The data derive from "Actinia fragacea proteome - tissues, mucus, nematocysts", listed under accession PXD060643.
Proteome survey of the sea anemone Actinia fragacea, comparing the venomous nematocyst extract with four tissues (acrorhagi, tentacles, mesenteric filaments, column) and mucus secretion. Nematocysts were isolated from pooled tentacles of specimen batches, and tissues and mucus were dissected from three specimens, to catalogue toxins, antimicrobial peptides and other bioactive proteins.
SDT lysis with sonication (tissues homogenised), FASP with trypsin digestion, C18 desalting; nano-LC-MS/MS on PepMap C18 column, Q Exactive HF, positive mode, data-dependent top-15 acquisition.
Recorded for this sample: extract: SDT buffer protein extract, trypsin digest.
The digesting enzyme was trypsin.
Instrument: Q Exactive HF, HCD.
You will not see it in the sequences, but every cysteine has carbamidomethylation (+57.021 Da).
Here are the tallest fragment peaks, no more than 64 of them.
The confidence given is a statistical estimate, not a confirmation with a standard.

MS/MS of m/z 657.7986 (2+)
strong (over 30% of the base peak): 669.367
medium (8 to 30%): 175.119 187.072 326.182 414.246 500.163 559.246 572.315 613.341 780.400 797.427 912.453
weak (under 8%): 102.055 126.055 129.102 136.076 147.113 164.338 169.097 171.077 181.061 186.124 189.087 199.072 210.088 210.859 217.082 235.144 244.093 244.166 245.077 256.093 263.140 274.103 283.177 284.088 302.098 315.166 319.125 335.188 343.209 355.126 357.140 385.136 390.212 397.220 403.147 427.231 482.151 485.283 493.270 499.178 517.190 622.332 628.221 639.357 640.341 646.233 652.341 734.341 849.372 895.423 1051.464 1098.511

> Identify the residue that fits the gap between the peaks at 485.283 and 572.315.
The gap is 87.032, which matches serine (S), residue mass 87.032.

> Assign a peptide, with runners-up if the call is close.
1. ESGEDQPSAPAAR, 99%

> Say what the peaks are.
a1 at 102.055 | internal AP at 169.097 | y1 at 175.119 | internal GE at 187.072 | a2 at 189.087 | b2-H2O at 199.072 | b2 at 217.082 | internal DQ at 244.093 | internal ED at 245.077 | b3-H2O at 256.093 | b3 at 274.103 | internal GED-H2O at 284.088 | internal GED at 302.098 | y7-H2O^2 at 326.182 | y7^2 at 335.188 | b4-H2O at 385.136 | y8-H2O^2 at 390.212 | y4-NH3 at 397.220 | b4 at 403.147 | y4 at 414.246 | y5 at 485.283 | b5-H2O at 500.163 | y6 at 572.315 | b6-H2O at 628.221 | b6 at 646.233 | y7-NH3 at 652.341 | y7 at 669.367 | y8-NH3 at 780.400 | y8 at 797.427 | y9-NH3 at 895.423 | y9 at 912.453 | y11 at 1098.511